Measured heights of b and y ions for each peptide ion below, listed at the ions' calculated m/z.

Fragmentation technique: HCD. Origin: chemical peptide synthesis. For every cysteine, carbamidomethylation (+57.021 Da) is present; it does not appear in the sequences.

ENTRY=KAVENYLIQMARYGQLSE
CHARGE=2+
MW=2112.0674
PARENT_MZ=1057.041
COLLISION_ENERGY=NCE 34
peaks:
148.060/120 <y1>
200.139/130 <b2>
235.092/130 <y2>
299.208/360 <b3>
428.250/260 <b4>
542.293/140 <b5>
705.357/320 <b6>
709.385/80 <b12^2>
818.441/270 <b7>
819.427/110 <b14^2>
852.421/310 <y7>
883.456/210 <b15^2>
923.458/440 <y8>
931.525/190 <b8>
939.998/70 <b16^2>
1054.499/460 <y9>
1182.557/1000 <y10>
1295.641/800 <y11>
1408.725/480 <y12>
1571.789/80 <y13>
//

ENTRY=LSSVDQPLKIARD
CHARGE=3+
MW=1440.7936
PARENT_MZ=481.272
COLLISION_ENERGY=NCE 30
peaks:
134.045/10 <y1>
201.123/240 <b2>
290.146/20 <y2>
301.685/20 <y5^2>
361.183/90 <y3>
406.753/180 <y7^2>
470.782/110 <y8^2>
474.267/160 <y4>
528.296/320 <y9^2>
577.830/210 <y10^2>
602.362/110 <y5>
621.346/900 <y11^2>
664.862/1000 <y12^2>
715.446/70 <y6>
812.499/480 <y7>
940.557/50 <y8>
1055.584/100 <y9>
//

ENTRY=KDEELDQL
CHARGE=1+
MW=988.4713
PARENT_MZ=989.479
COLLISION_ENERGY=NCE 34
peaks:
244.129/510 <b2>
260.160/90 <y2>
373.172/300 <b3>
375.187/80 <y3>
488.271/30 <y4>
502.214/430 <b4>
615.298/690 <b5>
730.325/1000 <b6>
746.357/10 <y6>
858.384/240 <b7>
//